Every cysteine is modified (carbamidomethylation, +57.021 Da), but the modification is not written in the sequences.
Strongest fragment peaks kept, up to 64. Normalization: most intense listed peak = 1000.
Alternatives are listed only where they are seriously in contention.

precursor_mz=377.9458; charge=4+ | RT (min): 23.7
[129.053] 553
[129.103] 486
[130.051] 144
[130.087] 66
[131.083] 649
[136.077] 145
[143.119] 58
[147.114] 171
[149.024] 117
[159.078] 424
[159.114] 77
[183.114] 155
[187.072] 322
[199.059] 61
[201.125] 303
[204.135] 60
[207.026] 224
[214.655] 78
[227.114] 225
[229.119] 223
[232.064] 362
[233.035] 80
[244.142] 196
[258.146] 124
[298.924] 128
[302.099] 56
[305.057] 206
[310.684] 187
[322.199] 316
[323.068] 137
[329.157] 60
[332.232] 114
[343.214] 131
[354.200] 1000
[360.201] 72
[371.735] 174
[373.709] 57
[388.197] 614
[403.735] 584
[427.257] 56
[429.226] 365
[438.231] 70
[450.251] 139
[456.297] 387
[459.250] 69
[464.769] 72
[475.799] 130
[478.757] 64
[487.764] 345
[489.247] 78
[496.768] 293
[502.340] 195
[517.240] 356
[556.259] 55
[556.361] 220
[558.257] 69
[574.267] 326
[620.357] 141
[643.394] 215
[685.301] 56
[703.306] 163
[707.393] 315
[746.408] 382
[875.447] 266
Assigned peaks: 354.200 = y6^2, 388.197 = b4, 403.735 = y7^2, 129.103 = y1-H2O, 517.240 = b5, 487.764 = y9-H2O^2, 574.267 = b6, 322.199 = y6-CH4SO^2, 707.393 = y6, 496.768 = y9^2, 227.114 = b2-NH3, 556.361 = y5-CH4SO, 643.394 = y6-CH4SO, 244.142 = b2, 310.684 = y5^2, 371.735 = y7-CH4SO^2, 147.114 = y1, 703.306 = b7, 620.357 = y5, 450.251 = y3, 258.146 = int. SGL, 489.247 = a5, 360.201 = a4, 464.769 = y9-CH4SO^2, 459.250 = y8-H2O^2, 130.087 = y1-NH3, 685.301 = b7-H2O
What it could be: {"SRSGEGEVSGLM(+15.99)RK": 0.99}
Modifications: oxidation on M12
Formula: C59H105N21O23S
Calculated monoisotopic mass: 1507.7413 Da
Error: +8.5 ppm
From protein: Transcription intermediary factor 1-beta (TRIM28, Q13263)
Organism: Homo sapiens
Precursor neutral mass: 1507.754 Da
Residues the ladder does not order: S1-R2, S3-G4, G10-L11, M12-R13

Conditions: Species of origin: Homo sapiens. Digestion protease: trypsin. Peptides were fragmented with HCD.